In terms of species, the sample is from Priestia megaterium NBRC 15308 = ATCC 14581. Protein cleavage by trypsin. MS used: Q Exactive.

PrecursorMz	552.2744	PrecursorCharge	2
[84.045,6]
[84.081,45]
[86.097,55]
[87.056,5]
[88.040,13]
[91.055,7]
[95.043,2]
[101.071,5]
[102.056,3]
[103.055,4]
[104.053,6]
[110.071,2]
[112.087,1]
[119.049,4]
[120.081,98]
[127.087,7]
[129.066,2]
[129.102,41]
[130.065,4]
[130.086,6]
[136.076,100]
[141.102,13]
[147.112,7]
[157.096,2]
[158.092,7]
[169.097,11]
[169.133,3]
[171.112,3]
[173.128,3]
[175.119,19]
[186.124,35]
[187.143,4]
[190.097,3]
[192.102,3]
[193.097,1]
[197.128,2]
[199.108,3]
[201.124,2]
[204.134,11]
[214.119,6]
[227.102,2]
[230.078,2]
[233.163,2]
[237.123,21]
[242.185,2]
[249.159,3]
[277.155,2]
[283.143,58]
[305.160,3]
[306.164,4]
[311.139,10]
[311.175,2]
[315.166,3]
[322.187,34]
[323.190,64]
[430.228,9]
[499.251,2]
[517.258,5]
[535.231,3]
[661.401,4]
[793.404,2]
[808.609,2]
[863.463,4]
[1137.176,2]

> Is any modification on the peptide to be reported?
No, none.

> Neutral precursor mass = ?
Evaluating 2 × (m/z − 1.00728) gives 1102.534 Da.

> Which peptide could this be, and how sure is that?
* FYLYSPEGK [near certain, 98%]

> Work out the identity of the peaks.
m/z 84.045: immonium E-H2O
m/z 84.081: immonium K-NH3
m/z 86.097: immonium L/I
m/z 102.056: immonium E
m/z 120.081: immonium F
m/z 129.102: y1-H2O
m/z 130.086: y1-NH3
m/z 136.076: immonium Y
m/z 147.112: y1
m/z 186.124: y2-H2O
m/z 199.108: int(PE-CO)
m/z 204.134: y2
m/z 227.102: int(PE)
m/z 249.159: int(YL-CO)
m/z 277.155: int(YL)
m/z 283.143: a2
m/z 311.139: b2
m/z 315.166: y3-H2O
m/z 430.228: y4
m/z 499.251: y5-H2O
m/z 517.258: y5
m/z 793.404: y7

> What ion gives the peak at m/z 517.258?
The peak at m/z 517.258 belongs to y5, i.e. the last 5 residues (SPEGK), charge 1+.

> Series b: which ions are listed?
b2.

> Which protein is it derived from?
Stage II sporulation E family protein (BG04_2509, A0A0B6ANE8), residues 112 to 120.